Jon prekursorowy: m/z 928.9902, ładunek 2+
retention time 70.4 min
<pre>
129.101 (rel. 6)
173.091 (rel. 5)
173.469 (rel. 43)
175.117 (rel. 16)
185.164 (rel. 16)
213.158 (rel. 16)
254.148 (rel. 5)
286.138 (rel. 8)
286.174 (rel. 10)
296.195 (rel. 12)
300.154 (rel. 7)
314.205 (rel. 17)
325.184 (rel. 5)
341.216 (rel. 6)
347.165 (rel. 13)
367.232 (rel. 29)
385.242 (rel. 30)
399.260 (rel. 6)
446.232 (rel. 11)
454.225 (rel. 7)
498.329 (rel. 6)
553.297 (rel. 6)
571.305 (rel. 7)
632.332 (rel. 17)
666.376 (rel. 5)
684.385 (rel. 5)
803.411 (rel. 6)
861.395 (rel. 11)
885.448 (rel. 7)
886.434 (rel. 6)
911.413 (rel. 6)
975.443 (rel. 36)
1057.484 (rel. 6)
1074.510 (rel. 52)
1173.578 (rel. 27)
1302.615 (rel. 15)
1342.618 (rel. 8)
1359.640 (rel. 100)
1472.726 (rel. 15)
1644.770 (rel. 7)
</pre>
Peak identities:
173.09: int TA
175.12: y1
185.16: a2
213.16: b2
286.14: int GEV
286.17: int TAI
296.20: b3-H2O
300.15: int IGE
314.21: b3
347.17: y3
367.23: b4-H2O
385.24: b4
446.23: y4
498.33: b5
632.33: y6
666.38: b7-H2O
684.39: b7
861.40: y8
975.44: y9
1057.48: y10-NH3
1074.51: y10
1173.58: y11
1302.62: y12
1342.62: y13-NH3
1359.64: y13
1472.73: y14
Best candidate: LVTAIGEVVNNDSVVGDR
Posterior probability: 0.99
Next best: nothing close
Elemental formula: C78H133N23O29
Precursor error: +1.0 ppm
Explained intensity: 80%
Cleavages seen: 13 of 17
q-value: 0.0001
From protein: Alpha-1,4 glucan phosphorylase (ROHU_024098, A0A498MJP2)
Residues: 589-606
Precursor neutral mass: 1855.966 Da
Stretches of unproven order: L1-V2, N11-D12, S13-V14, G16-D17

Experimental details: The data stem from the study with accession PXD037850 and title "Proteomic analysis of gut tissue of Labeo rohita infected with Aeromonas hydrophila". The sample derives from Labeo rohita. Proteomic comparison of intestine tissue of Labeo rohita (rohu) infected with Aeromonas hydrophila versus PBS-injected controls, sampled 48 hours after challenge. Label-free discovery proteomics on four pooled samples per group, with targeted SRM validation. Sample details: material: intestine tissue; treatment: vehicle (PBS injection); time: 48 hours post infection. The protease here was trypsin. Acquired on Orbitrap Fusion with HCD.